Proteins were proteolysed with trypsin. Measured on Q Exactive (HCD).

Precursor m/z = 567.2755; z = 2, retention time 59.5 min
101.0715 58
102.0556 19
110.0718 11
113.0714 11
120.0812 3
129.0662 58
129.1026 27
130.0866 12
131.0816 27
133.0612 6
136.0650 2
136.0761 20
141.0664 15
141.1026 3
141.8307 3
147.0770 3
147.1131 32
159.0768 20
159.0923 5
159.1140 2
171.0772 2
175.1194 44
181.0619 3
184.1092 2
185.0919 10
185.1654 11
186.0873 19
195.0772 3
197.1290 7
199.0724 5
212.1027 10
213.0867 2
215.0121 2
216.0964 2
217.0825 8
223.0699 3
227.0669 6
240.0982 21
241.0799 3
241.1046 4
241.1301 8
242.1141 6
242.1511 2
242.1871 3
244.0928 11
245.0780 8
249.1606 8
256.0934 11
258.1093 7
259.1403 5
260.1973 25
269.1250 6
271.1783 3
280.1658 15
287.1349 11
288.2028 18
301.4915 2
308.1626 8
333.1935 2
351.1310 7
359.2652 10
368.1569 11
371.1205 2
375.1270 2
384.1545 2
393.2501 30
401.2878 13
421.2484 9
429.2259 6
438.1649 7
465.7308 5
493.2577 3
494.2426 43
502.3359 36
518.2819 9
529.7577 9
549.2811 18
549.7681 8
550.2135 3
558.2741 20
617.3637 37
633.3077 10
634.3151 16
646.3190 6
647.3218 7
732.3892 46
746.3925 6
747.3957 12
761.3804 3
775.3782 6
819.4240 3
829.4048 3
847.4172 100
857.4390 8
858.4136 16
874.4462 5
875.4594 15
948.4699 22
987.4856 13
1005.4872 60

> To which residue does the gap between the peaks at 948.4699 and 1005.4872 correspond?
The gap equals 57.0173 and corresponds to glycine (G), which has a residue mass of 57.0215.

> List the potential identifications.
GAGTDDDTLIR (99%)

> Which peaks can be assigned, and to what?
a2	101.0715
b2	129.0662
int GT-CO	131.0816
int GT-H2O	141.0664
int GT	159.0768
y1	175.1194
b3	186.0873
int TD-H2O	199.0724
int TD	217.0825
a4	259.1403
b4-H2O	269.1250
y2-NH3	271.1783
b4	287.1349
y2	288.2028
b5-H2O	384.1545
y3	401.2878
y8-H2O^2	465.7308
y9-H2O^2	494.2426
y4	502.3359
y10-H2O^2	529.7577
prec-H2O^2	558.2741
y5	617.3637
y6	732.3892
y7-H2O	829.4048
y7	847.4172
y8	948.4699
y9-H2O	987.4856
y9	1005.4872

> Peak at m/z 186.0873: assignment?
What appears at m/z 186.0873 is b3, namely the first 3 residues (GAG), charge 1+.

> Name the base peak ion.
For m/z 847.4172, the assignment is y7: the last 7 residues (DDDTLIR), charge 1+.